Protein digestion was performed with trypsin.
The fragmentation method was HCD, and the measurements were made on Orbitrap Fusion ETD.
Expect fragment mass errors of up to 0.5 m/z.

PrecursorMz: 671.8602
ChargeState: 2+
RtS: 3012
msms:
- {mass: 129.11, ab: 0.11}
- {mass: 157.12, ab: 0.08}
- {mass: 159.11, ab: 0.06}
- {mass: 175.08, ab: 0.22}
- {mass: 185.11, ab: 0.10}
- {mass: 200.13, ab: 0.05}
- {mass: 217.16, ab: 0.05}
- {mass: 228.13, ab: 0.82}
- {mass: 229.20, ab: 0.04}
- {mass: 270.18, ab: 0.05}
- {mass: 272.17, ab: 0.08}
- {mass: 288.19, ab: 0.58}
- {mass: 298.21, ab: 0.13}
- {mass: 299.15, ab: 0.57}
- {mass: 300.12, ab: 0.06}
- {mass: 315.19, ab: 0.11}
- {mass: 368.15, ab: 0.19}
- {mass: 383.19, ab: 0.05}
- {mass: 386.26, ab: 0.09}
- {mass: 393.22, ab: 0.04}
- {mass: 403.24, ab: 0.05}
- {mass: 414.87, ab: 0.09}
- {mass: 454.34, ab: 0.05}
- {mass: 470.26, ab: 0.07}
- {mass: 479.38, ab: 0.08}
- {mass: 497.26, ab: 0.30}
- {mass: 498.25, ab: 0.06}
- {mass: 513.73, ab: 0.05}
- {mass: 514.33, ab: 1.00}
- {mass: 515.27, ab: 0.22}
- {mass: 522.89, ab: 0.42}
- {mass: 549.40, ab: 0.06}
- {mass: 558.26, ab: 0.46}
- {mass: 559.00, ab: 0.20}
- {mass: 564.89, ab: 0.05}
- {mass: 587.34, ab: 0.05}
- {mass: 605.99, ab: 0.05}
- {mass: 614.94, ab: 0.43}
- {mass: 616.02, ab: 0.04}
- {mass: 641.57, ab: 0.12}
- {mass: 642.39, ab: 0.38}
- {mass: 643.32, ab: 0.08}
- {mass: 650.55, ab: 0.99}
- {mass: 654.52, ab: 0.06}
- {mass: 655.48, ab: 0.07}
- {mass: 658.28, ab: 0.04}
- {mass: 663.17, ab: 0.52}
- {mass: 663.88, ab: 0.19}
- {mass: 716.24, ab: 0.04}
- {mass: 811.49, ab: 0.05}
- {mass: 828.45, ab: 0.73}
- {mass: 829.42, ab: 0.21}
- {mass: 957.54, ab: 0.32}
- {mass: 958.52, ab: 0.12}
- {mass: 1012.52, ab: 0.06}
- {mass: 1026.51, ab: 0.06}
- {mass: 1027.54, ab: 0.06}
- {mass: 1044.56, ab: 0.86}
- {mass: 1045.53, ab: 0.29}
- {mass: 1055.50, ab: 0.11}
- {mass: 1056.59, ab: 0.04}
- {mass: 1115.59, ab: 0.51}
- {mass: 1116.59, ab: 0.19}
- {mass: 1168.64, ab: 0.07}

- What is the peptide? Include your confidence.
  - [Carbamyl]-ALASEWKPEIR: 90%

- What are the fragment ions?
  157.12	y1-H2O
159.11	imm. W
175.08	y1
200.13	a2
228.13	b2
270.18	y2-H2O
288.19	y2
299.15	b3
368.15	b4-H2O
386.26	b4
414.87	y6++
470.26	y7-H2O++
479.38	y7++
497.26	b5-H2O or y4-NH3
513.73	y8-H2O++
514.33	y4
515.27	b5
522.89	y8++
558.26	y9++
614.94	y10++
642.39	y5
643.32	y5 M+1
663.17	parent-H2O++
828.45	y6
829.42	b7
957.54	y7
958.52	y7 M+1
1026.51	y8-H2O
1044.56	y8
1045.53	y8 M+1
1055.50	b9
1056.59	b9 M+1
1115.59	y9
1116.59	y9 M+1
1168.64	b10

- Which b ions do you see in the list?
  b2, b3, b4, b5, b7, b9 and b10.

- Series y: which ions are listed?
  y1, y2, y4, y5, y6, y7, y8, y9 and y10.